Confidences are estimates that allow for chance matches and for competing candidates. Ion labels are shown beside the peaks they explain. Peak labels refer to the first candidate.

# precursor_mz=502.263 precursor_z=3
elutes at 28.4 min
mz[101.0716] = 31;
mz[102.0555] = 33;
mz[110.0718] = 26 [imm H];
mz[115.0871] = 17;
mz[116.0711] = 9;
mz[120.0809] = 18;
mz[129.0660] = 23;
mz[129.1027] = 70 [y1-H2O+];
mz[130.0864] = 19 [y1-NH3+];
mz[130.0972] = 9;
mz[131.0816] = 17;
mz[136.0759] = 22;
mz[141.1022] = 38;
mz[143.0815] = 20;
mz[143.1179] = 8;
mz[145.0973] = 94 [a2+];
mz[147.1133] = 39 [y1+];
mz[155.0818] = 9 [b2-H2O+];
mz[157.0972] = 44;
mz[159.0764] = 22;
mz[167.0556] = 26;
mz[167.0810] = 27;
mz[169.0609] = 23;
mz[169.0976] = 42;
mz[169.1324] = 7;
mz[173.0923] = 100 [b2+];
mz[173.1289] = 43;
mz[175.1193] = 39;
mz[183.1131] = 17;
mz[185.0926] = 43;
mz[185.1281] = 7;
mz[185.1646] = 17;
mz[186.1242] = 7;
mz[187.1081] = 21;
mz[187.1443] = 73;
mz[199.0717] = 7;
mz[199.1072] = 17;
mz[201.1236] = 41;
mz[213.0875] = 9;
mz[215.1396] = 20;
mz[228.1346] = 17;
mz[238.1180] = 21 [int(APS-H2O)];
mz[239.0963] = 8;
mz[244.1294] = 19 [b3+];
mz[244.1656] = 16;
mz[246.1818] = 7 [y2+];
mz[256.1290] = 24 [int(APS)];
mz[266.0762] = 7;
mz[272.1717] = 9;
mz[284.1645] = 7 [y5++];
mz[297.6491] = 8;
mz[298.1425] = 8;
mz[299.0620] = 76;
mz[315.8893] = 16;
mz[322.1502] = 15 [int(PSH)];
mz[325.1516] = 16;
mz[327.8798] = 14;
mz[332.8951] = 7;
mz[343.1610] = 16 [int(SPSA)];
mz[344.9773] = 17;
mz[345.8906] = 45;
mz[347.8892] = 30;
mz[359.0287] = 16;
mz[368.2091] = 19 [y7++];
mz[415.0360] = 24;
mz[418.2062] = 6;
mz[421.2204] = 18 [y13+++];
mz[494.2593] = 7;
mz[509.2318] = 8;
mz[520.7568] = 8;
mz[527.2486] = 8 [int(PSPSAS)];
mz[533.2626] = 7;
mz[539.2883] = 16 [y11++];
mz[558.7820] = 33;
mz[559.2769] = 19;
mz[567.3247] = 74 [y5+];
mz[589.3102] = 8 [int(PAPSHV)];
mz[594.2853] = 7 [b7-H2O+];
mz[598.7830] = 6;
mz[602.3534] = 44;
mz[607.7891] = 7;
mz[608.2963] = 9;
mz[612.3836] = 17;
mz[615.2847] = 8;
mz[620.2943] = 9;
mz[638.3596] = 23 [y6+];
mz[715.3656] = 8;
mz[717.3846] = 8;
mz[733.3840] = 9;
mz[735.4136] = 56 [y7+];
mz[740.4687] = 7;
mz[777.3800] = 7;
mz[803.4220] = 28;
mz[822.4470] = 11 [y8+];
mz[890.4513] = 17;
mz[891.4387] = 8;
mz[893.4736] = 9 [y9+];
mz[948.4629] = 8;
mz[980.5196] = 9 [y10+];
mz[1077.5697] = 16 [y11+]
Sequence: TAAPSPSASPAPSHVK, probability 0.99
Modifications: none
Chemical formula: C65H105N19O22
Calculated monoisotopic mass: 1503.7682 Da
Cleavages seen: 11 of 15
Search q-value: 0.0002
Species: Drosophila melanogaster
Measured neutral mass: 1503.767 Da

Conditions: Sample from Drosophila melanogaster. Enzymatic digestion was performed using trypsin. MS2 spectra: HCD, acquired on Q Exactive.